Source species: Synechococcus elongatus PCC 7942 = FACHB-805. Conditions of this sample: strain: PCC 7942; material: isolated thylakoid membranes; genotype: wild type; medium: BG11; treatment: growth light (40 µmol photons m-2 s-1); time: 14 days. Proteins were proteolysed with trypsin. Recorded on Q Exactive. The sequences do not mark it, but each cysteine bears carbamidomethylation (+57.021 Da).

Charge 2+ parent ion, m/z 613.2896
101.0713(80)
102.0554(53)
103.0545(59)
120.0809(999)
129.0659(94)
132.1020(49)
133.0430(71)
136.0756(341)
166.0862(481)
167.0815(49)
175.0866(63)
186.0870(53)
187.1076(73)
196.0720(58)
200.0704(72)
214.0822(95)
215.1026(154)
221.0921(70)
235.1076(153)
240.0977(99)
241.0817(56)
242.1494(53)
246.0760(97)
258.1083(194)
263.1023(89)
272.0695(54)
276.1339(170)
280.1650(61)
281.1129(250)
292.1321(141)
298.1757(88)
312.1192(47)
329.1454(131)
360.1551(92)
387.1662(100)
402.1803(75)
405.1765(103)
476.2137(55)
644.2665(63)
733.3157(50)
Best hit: EQFQEAIVDF, probability 99%
Chemical formula: C56H80N12O19; Calculated mass: 1224.5663 Da; Precursor error: -1.3 ppm; Matched intensity: 62%; Taxon: Synechococcus elongatus
Marked peaks:
101.0713(80) = imm Q
102.0554(53) = a1
103.0545(59) = unassigned
120.0809(999) = imm F
129.0659(94) = unassigned
132.1020(49) = unassigned
133.0430(71) = unassigned
136.0756(341) = unassigned
166.0862(481) = y1
167.0815(49) = unassigned
175.0866(63) = unassigned
186.0870(53) = unassigned
187.1076(73) = int VD-28
196.0720(58) = unassigned
200.0704(72) = unassigned
214.0822(95) = unassigned
215.1026(154) = int VD
221.0921(70) = unassigned
235.1076(153) = unassigned
240.0977(99) = b2-18
241.0817(56) = b2-17
242.1494(53) = unassigned
246.0760(97) = unassigned
258.1083(194) = b2
263.1023(89) = y2-18
272.0695(54) = unassigned
276.1339(170) = int QF
280.1650(61) = unassigned
281.1129(250) = y2
292.1321(141) = unassigned
298.1757(88) = unassigned
312.1192(47) = unassigned
329.1454(131) = int QEA
360.1551(92) = unassigned
387.1662(100) = b3-18
402.1803(75) = unassigned
405.1765(103) = b3
476.2137(55) = int FQEA
644.2665(63) = b5-18
733.3157(50) = b6